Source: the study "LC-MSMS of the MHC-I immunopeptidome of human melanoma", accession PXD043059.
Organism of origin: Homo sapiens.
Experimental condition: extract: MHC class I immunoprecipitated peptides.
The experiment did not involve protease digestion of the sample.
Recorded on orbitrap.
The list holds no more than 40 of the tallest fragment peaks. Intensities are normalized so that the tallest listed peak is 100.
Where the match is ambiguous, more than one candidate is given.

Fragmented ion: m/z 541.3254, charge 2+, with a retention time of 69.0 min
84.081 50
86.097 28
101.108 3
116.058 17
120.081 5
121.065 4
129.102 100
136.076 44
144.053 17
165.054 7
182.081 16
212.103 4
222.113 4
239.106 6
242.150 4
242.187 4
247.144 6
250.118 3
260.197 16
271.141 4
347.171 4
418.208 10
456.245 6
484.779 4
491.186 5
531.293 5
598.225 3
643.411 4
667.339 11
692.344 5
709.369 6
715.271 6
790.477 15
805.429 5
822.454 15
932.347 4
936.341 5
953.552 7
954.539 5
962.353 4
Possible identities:
#1 KYFAQALKL | near certain
PTMs: none | Error: +2.8 ppm | Bonds covered: 5 of 8 | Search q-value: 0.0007 | From protein: ER membrane protein complex subunit 2 (EMC2, Q15006) | Taxon: Homo sapiens | Measured neutral mass: 1080.636 Da
Peak labels: 260.197 [y2+] | 643.411 [y6+] | 790.477 [y7+] | 953.552 [y8+] | 709.369 [b6+] | 822.454 [b7+] | 242.187 [y2-H2O+] | 692.344 [b6-NH3+] | 805.429 [b7-NH3+] | 101.108 [a1+] | 271.141 [int(AQA)] | 347.171 [int(FAQ)] | 418.208 [int(FAQA)] | 84.081 [immonium K-NH3] | 86.097 [immonium L/I] | 120.081 [immonium F] | 136.076 [immonium Y]